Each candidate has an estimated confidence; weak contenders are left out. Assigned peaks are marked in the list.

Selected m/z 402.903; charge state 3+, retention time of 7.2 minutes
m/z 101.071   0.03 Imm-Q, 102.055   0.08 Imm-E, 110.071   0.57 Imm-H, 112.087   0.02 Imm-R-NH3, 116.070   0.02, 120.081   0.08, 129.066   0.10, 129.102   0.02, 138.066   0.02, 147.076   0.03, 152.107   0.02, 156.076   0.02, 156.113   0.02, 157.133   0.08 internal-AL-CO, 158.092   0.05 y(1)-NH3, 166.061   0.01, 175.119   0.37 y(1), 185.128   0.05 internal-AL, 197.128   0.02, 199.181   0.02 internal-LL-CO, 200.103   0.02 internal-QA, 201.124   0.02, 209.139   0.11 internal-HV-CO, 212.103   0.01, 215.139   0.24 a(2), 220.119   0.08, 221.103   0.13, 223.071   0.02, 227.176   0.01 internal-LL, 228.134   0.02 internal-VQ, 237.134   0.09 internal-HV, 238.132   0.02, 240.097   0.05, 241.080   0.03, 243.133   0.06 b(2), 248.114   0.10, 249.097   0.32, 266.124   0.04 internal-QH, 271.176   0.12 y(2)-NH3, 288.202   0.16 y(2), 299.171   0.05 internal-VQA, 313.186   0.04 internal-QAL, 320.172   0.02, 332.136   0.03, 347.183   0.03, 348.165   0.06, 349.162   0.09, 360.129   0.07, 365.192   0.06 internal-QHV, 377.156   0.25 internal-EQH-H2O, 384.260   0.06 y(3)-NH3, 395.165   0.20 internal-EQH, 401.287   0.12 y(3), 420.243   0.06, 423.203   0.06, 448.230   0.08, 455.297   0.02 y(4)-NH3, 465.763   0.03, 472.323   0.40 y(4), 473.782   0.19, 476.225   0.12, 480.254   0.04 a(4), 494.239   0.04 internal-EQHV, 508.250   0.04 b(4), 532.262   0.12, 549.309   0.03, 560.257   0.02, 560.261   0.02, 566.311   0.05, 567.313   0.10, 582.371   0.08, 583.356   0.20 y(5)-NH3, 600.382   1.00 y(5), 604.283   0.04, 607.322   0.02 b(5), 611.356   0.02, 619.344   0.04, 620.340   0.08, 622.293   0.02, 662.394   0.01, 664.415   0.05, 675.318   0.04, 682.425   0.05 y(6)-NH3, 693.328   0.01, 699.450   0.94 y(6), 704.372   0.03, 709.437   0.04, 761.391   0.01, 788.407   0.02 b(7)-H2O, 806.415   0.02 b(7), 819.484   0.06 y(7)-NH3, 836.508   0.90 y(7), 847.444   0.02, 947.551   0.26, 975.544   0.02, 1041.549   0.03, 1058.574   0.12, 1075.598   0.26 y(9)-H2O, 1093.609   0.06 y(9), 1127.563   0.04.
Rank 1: LEQHVQALLR, probability 0.99
PTMs: none
Theoretical neutral mass: 1205.6881 Da
Matched intensity: 68%
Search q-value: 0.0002
Precursor neutral mass: 1205.687 Da
Order taken from the database: none

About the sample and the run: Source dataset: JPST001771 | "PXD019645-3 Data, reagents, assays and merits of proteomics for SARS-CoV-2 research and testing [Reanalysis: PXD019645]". The sample: material: cells. Protein digestion was performed with trypsin. Tandem mass spectra were obtained on Orbitrap Fusion Lumos.